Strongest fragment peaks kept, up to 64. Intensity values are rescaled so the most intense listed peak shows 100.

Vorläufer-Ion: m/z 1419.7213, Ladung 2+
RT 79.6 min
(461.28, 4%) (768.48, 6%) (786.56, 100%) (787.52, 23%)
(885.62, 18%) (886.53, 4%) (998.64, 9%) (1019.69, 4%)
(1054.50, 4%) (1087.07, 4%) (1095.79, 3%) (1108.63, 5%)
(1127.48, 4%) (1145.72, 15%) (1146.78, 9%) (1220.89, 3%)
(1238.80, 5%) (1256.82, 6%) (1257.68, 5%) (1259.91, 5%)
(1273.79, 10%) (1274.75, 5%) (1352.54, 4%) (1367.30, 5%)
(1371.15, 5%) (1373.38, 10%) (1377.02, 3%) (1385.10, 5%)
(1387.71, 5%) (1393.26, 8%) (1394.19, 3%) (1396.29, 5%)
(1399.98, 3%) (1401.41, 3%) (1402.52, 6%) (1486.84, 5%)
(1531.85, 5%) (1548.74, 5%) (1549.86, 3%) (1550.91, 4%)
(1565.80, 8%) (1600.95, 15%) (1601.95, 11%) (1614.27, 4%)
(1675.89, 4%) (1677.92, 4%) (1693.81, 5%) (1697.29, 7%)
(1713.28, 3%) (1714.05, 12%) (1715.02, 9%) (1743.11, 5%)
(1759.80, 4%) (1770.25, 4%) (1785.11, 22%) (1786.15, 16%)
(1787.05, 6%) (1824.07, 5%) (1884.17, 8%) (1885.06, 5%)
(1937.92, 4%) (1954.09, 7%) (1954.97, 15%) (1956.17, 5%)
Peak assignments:
461.28	y5+
768.48	y8-H2O+
786.56	y8+
787.52	y8+ isotope
885.62	y9+
886.53	y9+ isotope
998.64	y10+
1019.69	y20-H2O++
1054.50	b10+
1108.63	b11-NH3+
1145.72	y11+
1146.78	y11+ isotope
1256.82	y12-NH3+
1257.68	y12-NH3+ isotope
1273.79	y12+
1274.75	y12+ isotope
1486.84	y14+
1548.74	b15-NH3+
1549.86	b15-NH3+ isotope
1565.80	b15+
1600.95	y15+
1601.95	y15+ isotope
1675.89	b16-H2O+
1693.81	b16+
1714.05	y16+
1715.02	y16+ isotope
1785.11	y17+
1786.15	y17+ isotope
1884.17	y18+
1885.06	y18+ isotope
1954.09	b18+
Match: YNTDAMSTAVALNNVQFLVPIDGGVTK (confidence 90%)
Formula: C125H200N32O41S
Monoisotopic mass: 2837.4269 Da
Intensity explained: 69%
Bond coverage: 11 of 26
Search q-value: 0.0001
Protein: SH3-containing GRB2-like protein 3-interacting protein 1 (Sgip1, Q8VD37)
Residues: 687-713
Measured neutral mass: 2837.428 Da
Stretches of unproven order: Y1-A9, N14-V15, P20-D22, G23-K27

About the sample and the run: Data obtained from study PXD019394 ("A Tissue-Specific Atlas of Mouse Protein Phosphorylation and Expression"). The sample was prepared from Mus musculus. The sample: run type: fraction series; material: brain; extract: whole proteome, in-gel tryptic digest; fraction: 5. Enzymatic digestion was performed using trypsin. Instrument: LTQ Orbitrap, CID. Low-resolution MS/MS; allow 0.5 m/z on fragment masses.